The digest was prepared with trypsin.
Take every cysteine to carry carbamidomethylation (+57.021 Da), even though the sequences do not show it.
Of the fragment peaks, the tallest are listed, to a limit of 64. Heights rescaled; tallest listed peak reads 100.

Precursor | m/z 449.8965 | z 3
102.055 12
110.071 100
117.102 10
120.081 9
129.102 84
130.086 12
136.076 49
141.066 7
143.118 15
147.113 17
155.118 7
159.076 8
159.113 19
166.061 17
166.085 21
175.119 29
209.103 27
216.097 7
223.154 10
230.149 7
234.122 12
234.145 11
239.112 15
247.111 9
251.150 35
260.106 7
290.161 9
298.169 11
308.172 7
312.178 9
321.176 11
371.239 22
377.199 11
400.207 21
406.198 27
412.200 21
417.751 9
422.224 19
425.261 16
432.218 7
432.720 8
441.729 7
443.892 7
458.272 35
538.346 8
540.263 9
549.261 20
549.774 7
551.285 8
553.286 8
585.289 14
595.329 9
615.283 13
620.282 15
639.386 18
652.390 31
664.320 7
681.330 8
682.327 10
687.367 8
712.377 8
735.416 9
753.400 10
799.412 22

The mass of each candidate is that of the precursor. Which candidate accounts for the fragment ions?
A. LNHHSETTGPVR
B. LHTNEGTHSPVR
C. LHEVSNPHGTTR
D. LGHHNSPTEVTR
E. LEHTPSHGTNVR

The answer is B. Matched b and y ions by option: 2 for A, 9 for B, 3 for C, 2 for D and 2 for E.

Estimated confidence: 99%
Explained peaks:
immonium E	102.055
immonium H	110.071
y1	175.119
a2	223.154
b2	251.150
y5 2+	298.169
y3	371.239
y7 2+	377.199
y11 3+	412.200
y8-H2O 2+	432.720
y8 2+	441.729
parent-H2O 3+	443.892
y4	458.272
y10-H2O 2+	540.263
y5	595.329
y7	753.400